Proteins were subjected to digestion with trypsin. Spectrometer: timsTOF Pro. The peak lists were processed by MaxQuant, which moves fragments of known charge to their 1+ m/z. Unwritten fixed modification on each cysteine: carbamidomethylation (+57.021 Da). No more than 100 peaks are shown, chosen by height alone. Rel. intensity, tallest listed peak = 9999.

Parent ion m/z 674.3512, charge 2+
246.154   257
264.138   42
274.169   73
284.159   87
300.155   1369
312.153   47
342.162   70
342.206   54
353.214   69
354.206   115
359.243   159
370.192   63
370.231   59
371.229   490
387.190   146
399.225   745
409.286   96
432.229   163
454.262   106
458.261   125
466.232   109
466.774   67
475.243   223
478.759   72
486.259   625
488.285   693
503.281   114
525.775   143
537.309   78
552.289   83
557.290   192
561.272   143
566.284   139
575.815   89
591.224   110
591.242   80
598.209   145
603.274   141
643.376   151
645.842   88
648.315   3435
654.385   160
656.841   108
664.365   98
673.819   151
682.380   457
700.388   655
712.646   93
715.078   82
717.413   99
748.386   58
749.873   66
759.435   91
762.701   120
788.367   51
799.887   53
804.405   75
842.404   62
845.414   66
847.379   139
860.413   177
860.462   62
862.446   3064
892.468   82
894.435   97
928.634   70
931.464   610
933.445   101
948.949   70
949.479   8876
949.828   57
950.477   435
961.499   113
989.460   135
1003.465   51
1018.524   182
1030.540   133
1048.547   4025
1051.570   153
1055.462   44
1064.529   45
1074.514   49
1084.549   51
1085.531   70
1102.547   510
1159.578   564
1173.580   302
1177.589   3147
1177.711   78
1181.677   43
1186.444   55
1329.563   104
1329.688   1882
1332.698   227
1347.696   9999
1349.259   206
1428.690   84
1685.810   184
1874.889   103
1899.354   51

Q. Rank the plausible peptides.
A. GLEVSK(+86.04)CEIAR
Probability: 90%

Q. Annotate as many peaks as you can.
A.
y2: 246.154
y3: 359.243
y4: 488.285
y5: 648.315
y6: 862.446
y7: 949.479
y7 2+: 475.243
y8: 1048.547
y9: 1177.589
y10 2+: 645.842
b3: 300.155
b4: 399.225
b5: 486.259
b6: 700.388
b7: 860.413
b8: 989.460
b9: 1102.547
b10: 1173.580
y6-NH3: 845.414
y7-H2O: 931.464
y8-H2O: 1030.540
y9-H2O: 1159.578
b6-H2O: 682.380
b7-H2O: 842.404
a4: 371.229
a5: 458.261
parent: 1347.696
LEV internal: 342.206
VSK(+86.04)C internal: 561.272
SK(+86.04)CE internal: 591.242
y7 isotope: 950.477

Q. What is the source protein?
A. Coronin-1B (Coro1b, Q9WUM3), residues 326 to 336.

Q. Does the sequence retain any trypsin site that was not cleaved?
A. Missed sites: 0.

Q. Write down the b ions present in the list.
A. b3, b4, b5, b6, b7, b8, b9 and b10.